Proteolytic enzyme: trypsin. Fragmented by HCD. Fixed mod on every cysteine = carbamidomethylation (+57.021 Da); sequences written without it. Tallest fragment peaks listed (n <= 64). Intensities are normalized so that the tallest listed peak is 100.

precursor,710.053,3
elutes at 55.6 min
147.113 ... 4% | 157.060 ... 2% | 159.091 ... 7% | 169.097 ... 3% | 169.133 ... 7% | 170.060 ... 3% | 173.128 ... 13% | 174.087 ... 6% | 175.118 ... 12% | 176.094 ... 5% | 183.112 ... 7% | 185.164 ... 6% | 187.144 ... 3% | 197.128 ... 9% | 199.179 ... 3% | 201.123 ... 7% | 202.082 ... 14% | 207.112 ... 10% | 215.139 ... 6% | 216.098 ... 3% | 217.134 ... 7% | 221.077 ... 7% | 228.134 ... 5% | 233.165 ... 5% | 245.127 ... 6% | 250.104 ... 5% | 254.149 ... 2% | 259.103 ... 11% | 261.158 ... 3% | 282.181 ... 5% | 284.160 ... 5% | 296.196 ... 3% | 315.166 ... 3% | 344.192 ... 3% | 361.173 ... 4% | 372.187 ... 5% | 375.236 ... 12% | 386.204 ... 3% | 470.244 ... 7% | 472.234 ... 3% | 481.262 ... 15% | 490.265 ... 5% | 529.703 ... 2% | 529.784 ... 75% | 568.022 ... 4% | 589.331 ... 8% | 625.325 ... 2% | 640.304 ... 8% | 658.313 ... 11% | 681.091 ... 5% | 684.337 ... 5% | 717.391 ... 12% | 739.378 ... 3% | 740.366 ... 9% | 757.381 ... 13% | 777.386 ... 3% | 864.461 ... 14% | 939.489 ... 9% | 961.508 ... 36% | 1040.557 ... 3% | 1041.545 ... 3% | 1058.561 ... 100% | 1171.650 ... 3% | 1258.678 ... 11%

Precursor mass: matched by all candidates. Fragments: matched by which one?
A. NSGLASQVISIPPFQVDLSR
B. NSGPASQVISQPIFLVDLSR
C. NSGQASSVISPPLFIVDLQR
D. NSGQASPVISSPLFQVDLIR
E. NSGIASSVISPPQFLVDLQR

Option A.

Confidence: 99%
Peak identities:
internal IS-CO	173.128
a2	174.087
y1	175.118
internal IS-H2O	183.112
internal IS	201.123
b2	202.082
internal SQ	216.098
internal QV	228.134
y2-NH3	245.127
b3	259.103
internal SQV	315.166
a4	344.192
b4	372.187
y3	375.236
internal ASQV	386.204
y8²⁺	481.262
y4	490.265
y9²⁺	529.784
y5	589.331
b7-H2O	640.304
b7	658.313
internal PPFQVD	684.337
y6	717.391
b8-H2O	739.378
b8	757.381
y7	864.461
b10-H2O	939.489
y8	961.508
y9-H2O	1040.557
y9-NH3	1041.545
y9	1058.561
y10	1171.650
y11	1258.678